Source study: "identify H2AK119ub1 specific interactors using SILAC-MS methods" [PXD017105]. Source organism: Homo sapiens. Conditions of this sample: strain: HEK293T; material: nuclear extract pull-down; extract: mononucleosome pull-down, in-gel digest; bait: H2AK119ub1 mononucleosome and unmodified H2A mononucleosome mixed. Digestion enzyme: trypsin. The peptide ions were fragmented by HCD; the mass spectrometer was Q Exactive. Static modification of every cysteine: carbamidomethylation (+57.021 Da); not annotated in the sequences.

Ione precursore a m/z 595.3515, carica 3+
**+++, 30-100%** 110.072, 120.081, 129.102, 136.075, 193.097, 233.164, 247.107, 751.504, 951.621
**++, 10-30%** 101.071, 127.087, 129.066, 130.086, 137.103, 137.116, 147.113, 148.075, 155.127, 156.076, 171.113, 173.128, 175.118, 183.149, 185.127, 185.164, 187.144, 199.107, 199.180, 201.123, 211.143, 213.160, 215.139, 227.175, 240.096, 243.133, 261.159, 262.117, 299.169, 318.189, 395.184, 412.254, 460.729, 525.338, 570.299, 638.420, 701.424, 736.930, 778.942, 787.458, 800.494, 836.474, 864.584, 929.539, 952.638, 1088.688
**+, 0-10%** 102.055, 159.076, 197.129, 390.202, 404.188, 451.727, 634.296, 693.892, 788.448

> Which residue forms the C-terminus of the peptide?
The residue is arginine (R).

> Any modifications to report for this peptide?
Yes; a heavy SILAC label on R16.

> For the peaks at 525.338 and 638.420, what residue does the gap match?
Observed difference: 113.082. Matching residue: leucine or isoleucine (L/I). Residue mass: 113.084.

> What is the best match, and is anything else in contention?
LPTGAQQHSILLLLNR[Label:13C(6)15N(4)]
Conf.: 0.99
Competing matches: n/a

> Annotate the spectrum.
101.071: imm(Q) | 110.072: imm(H) | 183.149: a2 | 185.127: y1 | 211.143: b2 | 299.169: y2 | 412.254: y3 | 451.727: b9-H2O++ | 460.729: b9++ | 525.338: y4 | 638.420: y5 | 736.930: y13++ | 751.504: y6 | 778.942: y14-NH3++ | 787.458: y14++ | 864.584: y7 | 951.621: y8 | 1088.688: y9

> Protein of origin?
General transcription factor 3C polypeptide 1 (GTF3C1, Q12789), residues 231 to 246.

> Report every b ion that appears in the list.
b2 and b9.

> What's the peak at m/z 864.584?
Ion y7 is the peak at m/z 864.584: the last 7 residues (ILLLLNR), charge 1+.

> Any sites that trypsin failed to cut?
Zero missed sites.